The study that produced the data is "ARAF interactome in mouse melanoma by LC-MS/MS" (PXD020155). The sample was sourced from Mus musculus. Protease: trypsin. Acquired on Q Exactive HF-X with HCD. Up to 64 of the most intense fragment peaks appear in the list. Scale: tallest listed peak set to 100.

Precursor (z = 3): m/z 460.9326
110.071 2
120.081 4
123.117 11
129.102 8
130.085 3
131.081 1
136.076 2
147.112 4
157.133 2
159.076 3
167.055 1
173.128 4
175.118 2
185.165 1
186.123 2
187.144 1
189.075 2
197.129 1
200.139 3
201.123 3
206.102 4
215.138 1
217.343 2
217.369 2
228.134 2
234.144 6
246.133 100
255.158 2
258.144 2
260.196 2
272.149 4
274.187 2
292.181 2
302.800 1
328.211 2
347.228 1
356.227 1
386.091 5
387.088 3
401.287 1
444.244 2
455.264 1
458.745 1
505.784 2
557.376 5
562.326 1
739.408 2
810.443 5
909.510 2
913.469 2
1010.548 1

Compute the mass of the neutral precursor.
1379.776 Da, where the mass equals 3 times (m/z − 1.00728).

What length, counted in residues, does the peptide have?
Its length is 13 residues.

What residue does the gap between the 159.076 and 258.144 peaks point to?
The spacing comes out at 99.068. That corresponds to valine (V), residue mass 99.068.

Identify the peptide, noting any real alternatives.
TGVLTVASYRVSK, 99%

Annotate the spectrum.
129.102: y1-H2O
130.085: y1-NH3
131.081: a2
136.076: imm. Y
147.112: y1
159.076: b2
234.144: y2
258.144: b3
455.264: y8²⁺
505.784: y9²⁺
562.326: y10²⁺
739.408: y6
810.443: y7
909.510: y8

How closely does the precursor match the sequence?
Calculation gives m/z 460.9330, hence an error of -0.9 ppm.

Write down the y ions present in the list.
y1, y2, y6, y7, y8, y9 and y10.